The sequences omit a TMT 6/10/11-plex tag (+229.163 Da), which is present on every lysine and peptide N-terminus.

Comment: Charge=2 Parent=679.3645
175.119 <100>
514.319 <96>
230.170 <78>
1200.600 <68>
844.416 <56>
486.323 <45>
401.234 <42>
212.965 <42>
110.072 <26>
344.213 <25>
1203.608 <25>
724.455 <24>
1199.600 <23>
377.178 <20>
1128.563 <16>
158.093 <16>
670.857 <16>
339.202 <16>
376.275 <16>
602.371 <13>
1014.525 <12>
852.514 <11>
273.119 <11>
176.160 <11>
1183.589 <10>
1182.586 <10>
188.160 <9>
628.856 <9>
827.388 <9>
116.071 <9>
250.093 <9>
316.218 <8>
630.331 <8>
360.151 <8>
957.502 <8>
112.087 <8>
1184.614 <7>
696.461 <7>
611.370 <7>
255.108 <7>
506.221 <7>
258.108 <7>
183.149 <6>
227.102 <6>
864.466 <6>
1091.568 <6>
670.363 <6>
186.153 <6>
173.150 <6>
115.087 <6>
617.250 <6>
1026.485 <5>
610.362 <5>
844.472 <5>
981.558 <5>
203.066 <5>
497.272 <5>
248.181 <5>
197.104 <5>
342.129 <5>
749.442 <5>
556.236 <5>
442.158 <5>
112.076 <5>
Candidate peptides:
1) NGLPIQESDR 0.99
Formula: C54[13C]4H97N16[15N]O20; Calculated monoisotopic mass: 1356.7200 Da; Precursor mass error: -4.1 ppm; Backbone bonds with an ion: 8 of 9; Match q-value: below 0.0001; From protein: Myosin-binding protein C, slow-type (MYBPC1, A0A3Q2L3W6); Location: 504-513; Order not shown by the fragments: S8-D9
Fragment matches:
175.119 <100> [y1]
514.319 <96> [b3]
230.170 <78> [whole tag]
1200.600 <68> [unassigned]
844.416 <56> [y7]
486.323 <45> [a3]
401.234 <42> [b2]
212.965 <42> [unassigned]
110.072 <26> [unassigned]
344.213 <25> [b1]
1203.608 <25> [unassigned]
724.455 <24> [b5]
1199.600 <23> [unassigned]
377.178 <20> [y3]
1128.563 <16> [unassigned]
158.093 <16> [y1-NH3]
670.857 <16> [p-NH3++]
339.202 <16> [int PIQ]
376.275 <16> [unassigned]
602.371 <13> [unassigned]
1014.525 <12> [y9]
852.514 <11> [b6]
273.119 <11> [y2-NH3]
176.160 <11> [unassigned]
1183.589 <10> [unassigned]
1182.586 <10> [unassigned]
188.160 <9> [unassigned]
628.856 <9> [unassigned]
827.388 <9> [y7-NH3]
116.071 <9> [unassigned]
250.093 <9> [unassigned]
316.218 <8> [a1]
630.331 <8> [unassigned]
360.151 <8> [y3-NH3]
957.502 <8> [y8]
112.087 <8> [imm. R-NH3]
1184.614 <7> [unassigned]
696.461 <7> [a5]
611.370 <7> [b4]
255.108 <7> [unassigned]
506.221 <7> [y4]
258.108 <7> [int QE]
183.149 <6> [unassigned]
227.102 <6> [unassigned]
864.466 <6> [unassigned]
1091.568 <6> [unassigned]
670.363 <6> [p-H2O++]
186.153 <6> [unassigned]
173.150 <6> [unassigned]
115.087 <6> [unassigned]
617.250 <6> [y5-NH3]
1026.485 <5> [unassigned]
610.362 <5> [unassigned]
844.472 <5> [unassigned]
981.558 <5> [b7]
203.066 <5> [int SD]
497.272 <5> [unassigned]
248.181 <5> [unassigned]
197.104 <5> [unassigned]
342.129 <5> [unassigned]
749.442 <5> [unassigned]
556.236 <5> [unassigned]
442.158 <5> [unassigned]
112.076 <5> [unassigned]

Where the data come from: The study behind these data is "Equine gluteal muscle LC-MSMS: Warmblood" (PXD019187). The sample under study is from Equus caballus. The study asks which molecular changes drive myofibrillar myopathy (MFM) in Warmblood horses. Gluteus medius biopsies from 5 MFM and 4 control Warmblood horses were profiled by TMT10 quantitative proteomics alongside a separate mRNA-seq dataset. Recorded for this sample: strain: Warmblood; material: gluteus medius muscle; mixed groups: myofibrillar myopathy and control horses in one TMT10 set; extract: RIPA buffer protein extract, tryptic peptides. Digestion enzyme: trypsin. The spectra were recorded on Q Exactive HF.